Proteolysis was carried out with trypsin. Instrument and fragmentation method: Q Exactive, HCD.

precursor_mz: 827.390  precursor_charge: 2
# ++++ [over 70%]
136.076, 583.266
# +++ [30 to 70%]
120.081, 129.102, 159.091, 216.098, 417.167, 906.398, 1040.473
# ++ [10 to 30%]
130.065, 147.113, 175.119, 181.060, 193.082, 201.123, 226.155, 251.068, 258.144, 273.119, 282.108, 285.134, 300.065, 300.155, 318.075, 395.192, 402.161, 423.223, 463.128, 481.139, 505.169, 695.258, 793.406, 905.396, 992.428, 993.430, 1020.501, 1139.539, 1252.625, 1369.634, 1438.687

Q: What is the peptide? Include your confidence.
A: SQGEIVSC(+57.02)QEIFEK (prob. 99%)

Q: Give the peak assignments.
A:
- 147.113: y1
- 423.223: y3
- 793.406: y6
- 1040.473: y8
- 1139.539: y9
- 1252.625: y10
- 1438.687: y12
- 216.098: b2
- 273.119: b3
- 402.161: b4
- 129.102: y1-18
- 258.144: y2-18
- 300.155: internal GEI
- 505.169: internal SC(+57.02)QE
- 120.081: imm F